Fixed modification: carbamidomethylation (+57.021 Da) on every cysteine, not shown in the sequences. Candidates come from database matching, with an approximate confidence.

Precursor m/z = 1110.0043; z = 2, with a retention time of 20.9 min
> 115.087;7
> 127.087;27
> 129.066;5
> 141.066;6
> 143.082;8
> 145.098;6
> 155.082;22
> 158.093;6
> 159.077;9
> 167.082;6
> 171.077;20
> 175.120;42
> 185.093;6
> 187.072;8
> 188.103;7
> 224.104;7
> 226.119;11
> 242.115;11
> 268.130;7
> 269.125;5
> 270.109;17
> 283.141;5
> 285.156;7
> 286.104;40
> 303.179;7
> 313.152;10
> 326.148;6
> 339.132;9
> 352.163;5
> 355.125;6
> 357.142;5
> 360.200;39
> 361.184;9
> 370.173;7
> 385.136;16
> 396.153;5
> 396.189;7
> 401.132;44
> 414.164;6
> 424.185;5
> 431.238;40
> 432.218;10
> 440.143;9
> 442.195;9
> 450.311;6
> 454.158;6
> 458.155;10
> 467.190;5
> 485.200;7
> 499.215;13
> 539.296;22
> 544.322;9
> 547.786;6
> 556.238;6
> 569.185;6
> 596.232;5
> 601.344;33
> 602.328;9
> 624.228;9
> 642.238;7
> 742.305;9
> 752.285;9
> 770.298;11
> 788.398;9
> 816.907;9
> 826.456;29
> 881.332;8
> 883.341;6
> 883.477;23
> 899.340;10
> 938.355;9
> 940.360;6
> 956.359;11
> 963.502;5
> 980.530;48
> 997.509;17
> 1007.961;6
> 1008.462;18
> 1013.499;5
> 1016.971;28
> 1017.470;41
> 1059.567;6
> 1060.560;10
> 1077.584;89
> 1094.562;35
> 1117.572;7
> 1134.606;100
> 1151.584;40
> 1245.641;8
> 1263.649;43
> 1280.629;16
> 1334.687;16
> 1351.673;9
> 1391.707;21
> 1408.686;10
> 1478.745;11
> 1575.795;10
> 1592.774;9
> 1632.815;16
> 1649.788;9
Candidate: GEP[+15.9949]GDDGPSGAEGPPGPQGLAGQR, probability 0.75
Annotation: y(1) (175.120) | y(2) (303.179) | y(3) (360.200) | y(4) (431.238) | y(5) (544.322) | y(6) (601.344) | y(8) (826.456) | y(9) (883.477) | y(10) (980.530) | y(11) (1077.584) | y(12) (1134.606) | y(13) (1263.649) | y(14) (1334.687) | y(15) (1391.707) | y(16) (1478.745) | y(17) (1575.795) | y(17)++ (788.398) | y(18) (1632.815) | y(18)++ (816.907) | y(22)++ (1016.971) | b(2) (187.072) | b(4) (357.142) | b(11) (956.359) | y(1)-NH3 (158.093) | y(10)-NH3 (963.502) | y(11)-NH3 (1060.560) | y(12)-NH3 (1117.572) | y(13)-H2O (1245.641) | y(22)-H2O++ (1007.961) | y(22)-NH3++ (1008.462) | b(4)-H2O (339.132) | b(5)-H2O (454.158) | b(6)-H2O (569.185) | b(11)-H2O (938.355) | a(2) (159.077) | internal GP-CO (127.087) | internal GA (129.066) | internal P[+15.9949]G-CO (143.082) | internal GP (155.082) | internal PS-H2O (167.082) | internal P[+15.9949]G (171.077) | internal PS (185.093) | internal GPS-H2O (224.104) | internal PQ (226.119) | internal GPS (242.115) | internal DGP (270.109) | internal GPQ (283.141) | internal P[+15.9949]GD (286.104) | internal PSGA (313.152) | internal DDGP (385.136) | internal P[+15.9949]GDD (401.132) | internal PSGAE (442.195) | internal P[+15.9949]GDDG (458.155) | internal PSGAEG (499.215) | y(22)++ 13C (1017.470)

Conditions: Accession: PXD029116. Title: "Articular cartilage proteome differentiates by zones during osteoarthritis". Biological source: Homo sapiens. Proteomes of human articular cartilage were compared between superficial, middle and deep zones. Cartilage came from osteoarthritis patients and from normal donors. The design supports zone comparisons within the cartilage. Sample details: material: articular cartilage; extract: deep zone. The peptides result from digestion with trypsin. Acquisition instrument: Q Exactive.